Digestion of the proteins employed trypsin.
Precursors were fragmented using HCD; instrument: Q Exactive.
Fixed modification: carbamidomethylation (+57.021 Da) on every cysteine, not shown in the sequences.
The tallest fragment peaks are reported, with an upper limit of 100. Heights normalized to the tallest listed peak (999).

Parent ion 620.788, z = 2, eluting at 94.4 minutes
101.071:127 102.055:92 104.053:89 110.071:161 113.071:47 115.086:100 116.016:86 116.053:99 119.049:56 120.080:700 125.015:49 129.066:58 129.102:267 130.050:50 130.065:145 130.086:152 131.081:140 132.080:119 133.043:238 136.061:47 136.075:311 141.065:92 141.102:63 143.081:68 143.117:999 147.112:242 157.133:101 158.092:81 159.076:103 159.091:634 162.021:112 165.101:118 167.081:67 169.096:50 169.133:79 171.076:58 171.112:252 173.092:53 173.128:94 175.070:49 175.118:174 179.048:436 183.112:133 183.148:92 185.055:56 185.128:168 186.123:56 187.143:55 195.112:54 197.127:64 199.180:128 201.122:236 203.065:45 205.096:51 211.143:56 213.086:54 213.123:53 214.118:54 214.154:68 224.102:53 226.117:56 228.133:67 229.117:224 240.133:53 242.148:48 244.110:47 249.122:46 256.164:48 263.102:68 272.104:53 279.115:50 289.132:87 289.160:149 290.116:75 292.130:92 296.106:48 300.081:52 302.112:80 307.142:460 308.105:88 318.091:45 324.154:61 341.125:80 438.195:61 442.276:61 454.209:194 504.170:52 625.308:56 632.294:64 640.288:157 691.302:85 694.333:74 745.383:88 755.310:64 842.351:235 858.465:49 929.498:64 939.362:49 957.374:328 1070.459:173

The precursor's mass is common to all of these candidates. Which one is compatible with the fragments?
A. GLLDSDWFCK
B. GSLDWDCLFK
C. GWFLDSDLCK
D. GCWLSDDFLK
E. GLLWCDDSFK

A fits best.

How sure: 99%
Annotated peaks: 147.112: y1 | 307.142: y2 | 454.209: y3 | 640.288: y4 | 755.310: y5 | 842.351: y6 | 957.374: y7 | 1070.459: y8 | 171.112: b2 | 129.102: y1-H2O | 130.086: y1-NH3 | 289.132: y2-H2O | 290.116: y2-NH3 | 939.362: y7-H2O | 143.117: a2 | 300.081: internal-DSD-H2O | 318.091: internal-DSD | 504.170: internal-DSDW | 120.080: Imm-F | 133.043: Imm-C(cam) | 159.091: Imm-W